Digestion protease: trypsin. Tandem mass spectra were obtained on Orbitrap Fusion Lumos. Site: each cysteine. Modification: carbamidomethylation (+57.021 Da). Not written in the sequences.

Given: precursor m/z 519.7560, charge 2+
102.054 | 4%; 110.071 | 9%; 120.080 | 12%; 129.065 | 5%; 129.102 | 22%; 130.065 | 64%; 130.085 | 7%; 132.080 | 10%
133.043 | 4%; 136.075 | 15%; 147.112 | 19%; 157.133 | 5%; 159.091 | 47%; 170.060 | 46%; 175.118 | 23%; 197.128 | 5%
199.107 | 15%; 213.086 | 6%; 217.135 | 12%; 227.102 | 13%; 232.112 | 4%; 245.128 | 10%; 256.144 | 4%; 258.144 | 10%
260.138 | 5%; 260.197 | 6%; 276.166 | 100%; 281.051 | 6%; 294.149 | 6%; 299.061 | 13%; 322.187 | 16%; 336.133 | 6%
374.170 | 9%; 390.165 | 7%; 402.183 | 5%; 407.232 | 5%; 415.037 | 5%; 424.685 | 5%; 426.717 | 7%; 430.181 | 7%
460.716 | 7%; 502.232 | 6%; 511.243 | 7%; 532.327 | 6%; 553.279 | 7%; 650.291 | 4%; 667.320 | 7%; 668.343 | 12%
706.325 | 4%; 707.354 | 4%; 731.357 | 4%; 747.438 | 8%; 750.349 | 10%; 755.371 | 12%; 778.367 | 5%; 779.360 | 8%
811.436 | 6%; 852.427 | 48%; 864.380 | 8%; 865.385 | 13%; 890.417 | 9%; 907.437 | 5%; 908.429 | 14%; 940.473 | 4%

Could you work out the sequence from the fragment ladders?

The uncharged mass of the precursor at m/z 519.7560 (2+) is 1037.497 Da.

The y ladder begins at 19.018 (water plus a proton) and is read from the C-terminus:
y1 147.112: +128.094 = K
y2 260.197: +113.085 = L/I
y 668.343: +408.146 = unidentified residues
y 755.371: +87.028 = S
y 852.427: +97.056 = P
The last y ion falls 186.08 short of MH+, which corresponds to W

Putting the steps together: WPS<gap 408.146>LK. This is not a full sequence. Any L could be I.

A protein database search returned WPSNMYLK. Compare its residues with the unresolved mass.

The gap of 408.146 is NMY, calculated 408.147.
Its calculated mass is 1037.500 Da, and the precursor gives 1037.497.

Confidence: firm, 99%
Annotated peaks:
129.10  y1-H2O
130.09  y1-NH3
136.08  imm. Y
147.11  y1
159.09  imm. W
256.14  a2
260.20  y2
426.72  y7(2+)
511.24  prec-NH3(2+)
668.34  y5
706.33  internal-PSNMYL
755.37  y6
852.43  y7